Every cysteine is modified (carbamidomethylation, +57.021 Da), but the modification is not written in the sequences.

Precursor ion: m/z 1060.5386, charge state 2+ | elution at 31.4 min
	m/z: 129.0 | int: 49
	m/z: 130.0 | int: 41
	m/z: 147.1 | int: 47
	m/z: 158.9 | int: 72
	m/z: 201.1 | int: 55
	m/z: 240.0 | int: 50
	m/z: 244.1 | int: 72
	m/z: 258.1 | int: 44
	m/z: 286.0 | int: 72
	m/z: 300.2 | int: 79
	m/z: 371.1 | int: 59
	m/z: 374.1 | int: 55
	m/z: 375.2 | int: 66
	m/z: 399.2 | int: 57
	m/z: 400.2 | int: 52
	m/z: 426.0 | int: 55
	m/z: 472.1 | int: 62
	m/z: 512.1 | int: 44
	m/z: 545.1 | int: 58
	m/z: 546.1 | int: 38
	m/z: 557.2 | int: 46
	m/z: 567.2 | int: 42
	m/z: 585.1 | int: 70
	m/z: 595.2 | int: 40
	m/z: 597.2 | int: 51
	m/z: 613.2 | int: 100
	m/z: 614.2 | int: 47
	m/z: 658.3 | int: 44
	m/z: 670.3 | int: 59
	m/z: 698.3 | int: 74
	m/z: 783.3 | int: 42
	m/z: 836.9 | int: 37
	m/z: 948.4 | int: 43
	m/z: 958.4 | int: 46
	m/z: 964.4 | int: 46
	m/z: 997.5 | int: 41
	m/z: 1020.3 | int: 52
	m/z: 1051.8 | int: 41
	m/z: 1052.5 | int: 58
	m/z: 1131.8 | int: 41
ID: LGDLWLLETDSMTWSKPK
Reliability: high
Mods: none; Monoisotopic mass: 2119.0660 Da; Error: -1.6 ppm; Bonds covered: 7 of 17; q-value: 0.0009; Protein match: Host cell factor (Hcf, Q9V4C8); Location: 271-288; Organism: Drosophila melanogaster
Labelled peaks:
y1: 147.1
y2: 244.1
y8: 964.4
b3: 286.0
b4: 399.2
b5: 585.1
b6: 698.3
y1-H2O: 129.0
b5-H2O: 567.2
a3: 258.1
p-H2O^2+: 1051.8
imm(W): 158.9

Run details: The study's record names Drosophila melanogaster and Homo sapiens. The study identifies INTS13 germline variants in families with an oral-facial-digital ciliopathy and tests how they affect Integrator complex assembly. These runs are affinity pull-downs from nuclear extracts of S2 cells expressing tagged wild-type INTS13, the two patient-derived INTS13 variants, or INTS15, compared with control pull-downs, to identify co-purifying Integrator subunits. Proteins were subjected to digestion with trypsin. Instrument: Orbitrap Fusion. Fragment masses are of low resolution, good to about 0.5 m/z.